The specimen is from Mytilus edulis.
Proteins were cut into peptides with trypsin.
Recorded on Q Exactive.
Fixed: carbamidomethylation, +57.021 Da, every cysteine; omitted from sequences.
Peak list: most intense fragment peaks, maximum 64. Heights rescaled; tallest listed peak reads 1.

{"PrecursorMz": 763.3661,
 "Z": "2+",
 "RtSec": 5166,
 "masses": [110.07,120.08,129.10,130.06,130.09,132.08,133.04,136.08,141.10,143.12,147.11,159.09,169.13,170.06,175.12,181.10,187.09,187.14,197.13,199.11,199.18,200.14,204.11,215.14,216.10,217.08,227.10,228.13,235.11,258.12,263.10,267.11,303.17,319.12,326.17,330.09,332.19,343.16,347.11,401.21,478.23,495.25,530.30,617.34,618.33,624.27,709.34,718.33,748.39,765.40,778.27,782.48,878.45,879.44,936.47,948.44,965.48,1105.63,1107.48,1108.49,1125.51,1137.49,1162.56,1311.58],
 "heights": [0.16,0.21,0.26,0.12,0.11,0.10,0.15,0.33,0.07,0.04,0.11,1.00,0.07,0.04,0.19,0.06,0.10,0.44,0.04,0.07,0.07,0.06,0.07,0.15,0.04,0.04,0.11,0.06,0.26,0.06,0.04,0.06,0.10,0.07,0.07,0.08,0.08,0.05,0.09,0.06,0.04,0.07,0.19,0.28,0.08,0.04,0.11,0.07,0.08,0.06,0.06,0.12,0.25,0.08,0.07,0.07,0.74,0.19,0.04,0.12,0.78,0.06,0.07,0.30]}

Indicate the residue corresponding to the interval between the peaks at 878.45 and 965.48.
Difference 87.03, in line with serine (S) (residue mass 87.03).

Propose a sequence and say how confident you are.
TLWCSNFSGGIQR
Estimated probability: 0.99

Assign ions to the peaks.
120.08 immonium F, 133.04 immonium C(cam), 159.09 immonium W, 175.12 y1, 187.14 a2, 197.13 b2-H2O, 215.14 b2, 228.13 internal-GGI, 235.11 internal-FS, 303.17 y2, 319.12 internal-WC-CO, 347.11 internal-WC, 401.21 b3, 530.30 y5, 617.34 y6, 878.45 y8, 948.44 y9-NH3, 965.48 y9, 1107.48 y10-H2O, 1108.49 y10-NH3, 1125.51 y10, 1311.58 y11